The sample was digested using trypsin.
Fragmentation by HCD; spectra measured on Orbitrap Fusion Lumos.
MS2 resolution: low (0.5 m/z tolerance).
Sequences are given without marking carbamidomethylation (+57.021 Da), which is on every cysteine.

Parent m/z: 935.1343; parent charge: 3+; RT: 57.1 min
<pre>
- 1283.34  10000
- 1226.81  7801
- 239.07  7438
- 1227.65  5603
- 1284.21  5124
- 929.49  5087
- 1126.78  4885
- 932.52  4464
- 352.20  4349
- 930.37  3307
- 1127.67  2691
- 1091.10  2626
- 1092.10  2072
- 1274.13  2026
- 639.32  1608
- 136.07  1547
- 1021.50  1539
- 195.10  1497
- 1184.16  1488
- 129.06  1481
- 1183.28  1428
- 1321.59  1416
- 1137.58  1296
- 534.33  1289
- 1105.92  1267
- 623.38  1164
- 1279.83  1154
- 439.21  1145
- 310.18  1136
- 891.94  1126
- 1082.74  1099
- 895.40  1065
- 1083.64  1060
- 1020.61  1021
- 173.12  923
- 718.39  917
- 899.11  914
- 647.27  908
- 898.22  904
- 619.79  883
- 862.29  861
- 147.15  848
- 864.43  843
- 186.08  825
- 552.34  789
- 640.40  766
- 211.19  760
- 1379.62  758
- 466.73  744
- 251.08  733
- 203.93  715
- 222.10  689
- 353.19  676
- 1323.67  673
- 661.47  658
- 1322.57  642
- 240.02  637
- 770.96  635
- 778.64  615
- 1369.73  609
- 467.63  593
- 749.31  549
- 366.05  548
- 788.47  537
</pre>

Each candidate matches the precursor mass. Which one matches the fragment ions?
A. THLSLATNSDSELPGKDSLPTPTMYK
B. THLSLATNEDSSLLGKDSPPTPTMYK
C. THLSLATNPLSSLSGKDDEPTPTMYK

Candidate B. b and y ions matched: 17 for A, 20 for B and 15 for C.

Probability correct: 0.99
Ion assignments:
y(24)^2	1283.34
y(23)^2	1226.81
b(2)	239.07
parent-H2O^3	929.49
y(21)^2	1126.78
b(3)	352.20
y(20)^2	1091.10
y(24)-H2O^2	1274.13
y(5)	639.32
imm. Y	136.07
y(9)	1021.50
y(1)-H2O	129.06
y(22)^2	1183.28
y(12)	1321.59
b(5)-H2O	534.33
b(6)	623.38
b(4)	439.21
y(2)	310.18
b(17)^2	891.94
y(1)	147.15
b(5)	552.34
y(5) isotope	640.40
a(2)	211.19
b(2)-NH3	222.10
b(3) isotope	353.19
y(12)^2	661.47
y(12) isotope	1322.57
b(13)	1369.73